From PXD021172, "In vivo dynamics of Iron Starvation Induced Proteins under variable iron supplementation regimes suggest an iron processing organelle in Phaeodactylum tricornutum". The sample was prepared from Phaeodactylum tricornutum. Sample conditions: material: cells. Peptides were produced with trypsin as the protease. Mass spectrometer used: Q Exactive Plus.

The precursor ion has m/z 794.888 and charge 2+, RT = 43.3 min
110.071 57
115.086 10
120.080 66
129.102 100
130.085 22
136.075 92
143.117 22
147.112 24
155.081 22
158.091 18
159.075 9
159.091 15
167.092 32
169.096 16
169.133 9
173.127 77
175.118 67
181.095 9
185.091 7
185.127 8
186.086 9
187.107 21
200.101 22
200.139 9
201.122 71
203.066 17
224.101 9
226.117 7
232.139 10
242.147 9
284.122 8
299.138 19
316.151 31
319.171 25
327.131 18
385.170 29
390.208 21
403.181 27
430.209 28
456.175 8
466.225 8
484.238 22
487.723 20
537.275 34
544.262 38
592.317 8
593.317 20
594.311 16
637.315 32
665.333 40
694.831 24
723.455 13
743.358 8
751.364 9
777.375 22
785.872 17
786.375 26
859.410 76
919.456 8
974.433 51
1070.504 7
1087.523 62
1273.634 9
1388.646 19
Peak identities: imm. H 110.07, imm. F 120.08, y1-NH3 158.09, internal AS 159.08, internal SV-H2O 169.10, a2 173.13, y1 175.12, internal SV 187.11, b2 201.12, internal DS 203.07, y2 232.14, b3 316.15, y3 319.17, b4-H2O 385.17, y4 390.21, b4 403.18, y7++ 430.21, b5-H2O 484.24, y8++ 487.72, y5 537.28, y9++ 544.26, y11++ 637.32, y6 665.33, y12++ 694.83, y13++ 751.36, p-H2O++ 785.87, p-NH3++ 786.38, y7 859.41, y8 974.43, y9-NH3 1070.50, y9 1087.52, y12 1388.65
Ranking:
* SLDSVLDH[Carbamidomethyl]QFASGR [0.90]
PTMs: carbamidomethylation on H8 | Chemical formula: C67H105N21O24 | Monoisotopic mass: 1587.7641 Da